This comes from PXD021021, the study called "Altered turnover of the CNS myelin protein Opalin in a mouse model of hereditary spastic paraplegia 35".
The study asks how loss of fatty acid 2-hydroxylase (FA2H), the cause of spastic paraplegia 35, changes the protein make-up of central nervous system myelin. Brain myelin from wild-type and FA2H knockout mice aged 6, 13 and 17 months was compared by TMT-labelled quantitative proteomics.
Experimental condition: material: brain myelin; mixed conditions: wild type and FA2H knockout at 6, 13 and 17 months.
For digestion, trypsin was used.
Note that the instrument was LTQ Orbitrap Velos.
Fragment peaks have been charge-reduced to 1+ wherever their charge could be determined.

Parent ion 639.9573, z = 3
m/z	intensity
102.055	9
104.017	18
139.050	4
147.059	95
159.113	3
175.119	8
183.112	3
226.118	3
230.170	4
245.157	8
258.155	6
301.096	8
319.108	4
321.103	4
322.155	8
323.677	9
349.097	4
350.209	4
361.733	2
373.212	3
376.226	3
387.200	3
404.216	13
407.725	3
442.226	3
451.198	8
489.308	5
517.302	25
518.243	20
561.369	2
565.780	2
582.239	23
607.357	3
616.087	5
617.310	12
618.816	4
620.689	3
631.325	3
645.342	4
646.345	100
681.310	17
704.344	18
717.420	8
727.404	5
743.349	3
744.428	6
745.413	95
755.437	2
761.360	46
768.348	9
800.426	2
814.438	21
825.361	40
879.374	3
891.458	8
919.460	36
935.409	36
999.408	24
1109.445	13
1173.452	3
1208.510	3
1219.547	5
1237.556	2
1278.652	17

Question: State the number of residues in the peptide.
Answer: A total of 13 residues.

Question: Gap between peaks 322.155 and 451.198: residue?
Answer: Taking the difference yields 129.043, in agreement with glutamate (E), residue mass 129.043.

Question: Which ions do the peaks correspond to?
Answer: b3 646.345, b4 745.413, y7-CH4SO 761.360, y7 825.361, y8-CH4SO 935.409, b5 919.460, b2 517.302, y8 999.408, y4 582.239, y4-CH4SO 518.243, y6-CH4SO 704.344, y5 681.310, b1 404.216, y5-CH4SO 617.310, imm E 102.055, y3 451.198, y1 175.119, a4 717.420, internal-C[Propionamide]GS-H2O 301.096, y2 322.155, y2-CH4SO 258.155, a2 489.308, b8-H2O 1219.547, b4-H2O 727.404, internal-C[Propionamide]GS 319.108, whole tag 230.170, y9 1173.452, y3-CH4SO 387.200, a1 376.226, b8 1237.556

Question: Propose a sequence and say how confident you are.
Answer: [TMT6plex]-C[Propionamide]IEVC[Propionamide]C[Propionamide]GSVMEM[Oxidation]R [near certain, 99%]

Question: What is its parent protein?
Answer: Sodium/potassium-transporting ATPase subunit alpha-1 (Atp1a1, Q8VDN2), residues 459 to 471.